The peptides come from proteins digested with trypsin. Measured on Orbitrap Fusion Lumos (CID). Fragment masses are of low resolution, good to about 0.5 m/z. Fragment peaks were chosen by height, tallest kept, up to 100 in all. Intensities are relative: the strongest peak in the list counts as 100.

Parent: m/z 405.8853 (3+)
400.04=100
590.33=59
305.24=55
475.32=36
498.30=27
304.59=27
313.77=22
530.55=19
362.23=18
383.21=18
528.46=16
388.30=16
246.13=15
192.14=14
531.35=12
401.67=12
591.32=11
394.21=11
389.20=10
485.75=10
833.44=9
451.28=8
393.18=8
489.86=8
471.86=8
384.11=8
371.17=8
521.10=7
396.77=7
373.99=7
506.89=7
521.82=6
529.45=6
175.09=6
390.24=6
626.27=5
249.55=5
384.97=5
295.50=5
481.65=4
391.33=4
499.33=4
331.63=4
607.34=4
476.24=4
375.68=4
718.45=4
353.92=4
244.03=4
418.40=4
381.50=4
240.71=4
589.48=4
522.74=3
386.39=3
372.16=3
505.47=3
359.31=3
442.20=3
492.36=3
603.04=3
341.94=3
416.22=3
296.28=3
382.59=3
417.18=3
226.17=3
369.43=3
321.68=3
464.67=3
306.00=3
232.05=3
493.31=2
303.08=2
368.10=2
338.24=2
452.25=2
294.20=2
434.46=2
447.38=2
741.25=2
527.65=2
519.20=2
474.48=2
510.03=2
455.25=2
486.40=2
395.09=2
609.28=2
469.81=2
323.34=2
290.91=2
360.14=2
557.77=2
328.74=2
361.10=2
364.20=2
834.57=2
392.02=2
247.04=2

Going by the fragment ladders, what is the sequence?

Converting the precursor at m/z 405.8853 (3+) to neutral mass gives 1214.634 Da.

y ladder from the C-terminus, baseline water + proton = 19.018:
y1 175.09: +156.07 = R
y2 246.13: +71.04 = A
y3 383.21: +137.08 = H
y4 498.30: +115.09 = D
y5 626.27: +127.97 = Q
y6 741.25: +114.98 = D
Mass difference, last y ion to MH+: 474.39 = maybe A + V, or G + L/I, after taking off the terminal +304.21; order not shown

b series, read from the N-terminus, starting from a proton (1.007):
b1 362.23: +361.22 = G with the terminal +304.21
b2 475.32: +113.09 = L/I
b3 590.33: +115.01 = D
b4 718.45: +128.12 = Q
b5 833.44: +114.99 = D
Remainder from the last b ion to MH+ minus water: 364.19 = a gap of unknown composition

[TMTpro]-GLDQDHAR matches; calculated mass 1214.633 Da. The ladders do not distinguish L from I.

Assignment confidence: 99%
Fragment ions:
prec-H2O 3+	400.04
b3	590.33
b2	475.32
y4	498.30
y5 2+	313.77
b1	362.23
y3	383.21
y2	246.13
y3 2+	192.14
b3 13C	591.32
b6 2+	485.75
b5	833.44
y1	175.09
y5	626.27
y4 13C	499.33
b2 13C	476.24
b4	718.45
y6	741.25
b5 13C	834.57